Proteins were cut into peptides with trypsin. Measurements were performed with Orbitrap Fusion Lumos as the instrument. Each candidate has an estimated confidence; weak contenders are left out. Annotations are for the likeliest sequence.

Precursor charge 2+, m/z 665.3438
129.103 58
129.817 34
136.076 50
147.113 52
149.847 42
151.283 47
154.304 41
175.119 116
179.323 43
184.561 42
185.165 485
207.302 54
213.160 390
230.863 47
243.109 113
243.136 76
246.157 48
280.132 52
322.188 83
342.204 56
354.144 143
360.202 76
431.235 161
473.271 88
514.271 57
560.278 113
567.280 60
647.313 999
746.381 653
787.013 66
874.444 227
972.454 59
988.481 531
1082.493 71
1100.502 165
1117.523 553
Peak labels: y1 (175.119), a2 (185.165), b2 (213.160), NQ internal (243.109), LE internal (243.136), y2 (246.157), b3 (342.204), y3 (360.202), y4 (431.235), y5 (560.278), b5-NH3 (567.280), y6 (647.313), y7 (746.381), y8 (874.444), y9 (988.481), y10-NH3 (1100.502), y10 (1117.523)
Best hit: VLENQVSEANAR
Confidence in the match: 0.99
Formula: C54H92N18O21
Calculated monoisotopic mass: 1328.6684 Da
Mass error: +3.5 ppm
Cleavages seen: 10 of 11
Precursor neutral mass: 1328.673 Da
Order not fixed by the main ion series: V1-L2